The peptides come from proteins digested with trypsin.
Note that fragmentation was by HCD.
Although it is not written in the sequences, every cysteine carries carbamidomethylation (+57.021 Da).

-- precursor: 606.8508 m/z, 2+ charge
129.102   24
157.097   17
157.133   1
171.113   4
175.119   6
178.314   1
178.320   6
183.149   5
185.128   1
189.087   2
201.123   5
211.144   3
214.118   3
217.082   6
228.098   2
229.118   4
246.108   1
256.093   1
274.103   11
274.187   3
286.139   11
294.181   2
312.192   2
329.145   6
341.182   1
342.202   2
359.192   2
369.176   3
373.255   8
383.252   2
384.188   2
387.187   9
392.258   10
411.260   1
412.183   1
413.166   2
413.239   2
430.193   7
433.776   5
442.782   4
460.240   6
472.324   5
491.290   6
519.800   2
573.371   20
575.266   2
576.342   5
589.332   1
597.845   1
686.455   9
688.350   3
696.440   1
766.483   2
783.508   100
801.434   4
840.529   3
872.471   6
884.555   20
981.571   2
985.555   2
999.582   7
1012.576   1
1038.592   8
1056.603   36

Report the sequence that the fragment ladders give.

Precursor record: m/z 606.8508 | charge 2+ | neutral mass 1211.687 Da.

Series: y; read from: C-terminus; start: water plus a proton (19.018):
y1 175.119: +156.101 = R
y2 274.187: +99.068 = V
y3 373.255: +99.068 = V
y4 472.324: +99.069 = V
y5 573.371: +101.047 = T
y6 686.455: +113.084 = L/I
y7 783.508: +97.053 = P
y8 884.555: +101.047 = T
y9 999.582: +115.027 = D
y10 1056.603: +57.021 = G
From the last y ion up to MH+: 156.09 = a gap, perhaps R, or G + V

b ions, from the N-terminus, starting at a proton (1.007):
b? 157.097: +156.090 = a gap, perhaps R, or G + V
b? 214.118: +57.021 = G
b? 329.145: +115.027 = D
b? 430.193: +101.048 = T

Reading, N- to C-terminus: <156.090>GDTPLTVVVR (unresolved stretches are given as masses). I and L are not distinguished.

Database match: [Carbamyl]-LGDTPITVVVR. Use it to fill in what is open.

156.090: [Carbamyl]-L, 156.090 by calculation
The peptide's calculated mass is 1211.687 Da.

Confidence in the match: fairly confident
Labelled peaks:
175.12: y1
274.19: y2
373.26: y3
472.32: y4
573.37: y5
686.46: y6
783.51: y7
392.26: y7++
884.56: y8
442.78: y8++
999.58: y9
1056.60: y10
157.10: b1
214.12: b2
329.15: b3
430.19: b4
766.48: y7-NH3
383.25: y7-H2O++
433.78: y8-H2O++
981.57: y9-H2O
491.29: y9-H2O++
519.80: y10-H2O++
412.18: b4-H2O
129.10: a1
597.85: p-H2O++
183.15: internal-PI-CO
189.09: internal-DT-CO
201.12: internal-TV
211.14: internal-PI
217.08: internal-DT
256.09: internal-GDT-H2O
274.10: internal-GDT
294.18: internal-TPI-H2O
312.19: internal-TPI
411.26: internal-PITV
413.24: internal-TPIT